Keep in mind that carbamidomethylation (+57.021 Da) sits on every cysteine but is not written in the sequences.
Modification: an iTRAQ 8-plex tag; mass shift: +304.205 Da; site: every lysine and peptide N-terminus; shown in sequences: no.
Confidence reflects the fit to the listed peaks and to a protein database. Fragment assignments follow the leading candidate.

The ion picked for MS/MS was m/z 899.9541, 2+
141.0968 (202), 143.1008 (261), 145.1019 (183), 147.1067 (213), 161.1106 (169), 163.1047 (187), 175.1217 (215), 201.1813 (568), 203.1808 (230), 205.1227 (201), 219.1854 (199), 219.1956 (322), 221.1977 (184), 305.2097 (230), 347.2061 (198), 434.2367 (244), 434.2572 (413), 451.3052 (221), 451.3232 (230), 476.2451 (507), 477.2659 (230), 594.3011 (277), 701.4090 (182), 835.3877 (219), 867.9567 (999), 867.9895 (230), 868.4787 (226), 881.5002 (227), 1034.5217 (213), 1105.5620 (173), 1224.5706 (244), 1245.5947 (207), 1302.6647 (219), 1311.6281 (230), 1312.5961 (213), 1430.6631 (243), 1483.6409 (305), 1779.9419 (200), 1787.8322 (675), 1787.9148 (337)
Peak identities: 175.1217 (y1 +R); 347.2061 (y3 +AT); 476.2451 (y4 +E); 835.3877 (y7 +LMD); 434.2572 (b1 +E); 867.9567 (prec-CH4SO++)
Best hit: EM[Oxidation]LAGAALMDEATR
Match confidence: 70%
Other contenders: EMLAGAALM[Oxidation]DEATR 20%
Too few site-determining ions to place the modification firmly.

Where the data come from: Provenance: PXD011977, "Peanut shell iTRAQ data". Derived from Arachis hypogaea. Sample details: run type: fraction series; material: shell; extract: high-pH reversed-phase peptide fraction; itraq channels: mixed treatment conditions. For digestion, trypsin was used. Instrument of acquisition: TripleTOF 5600.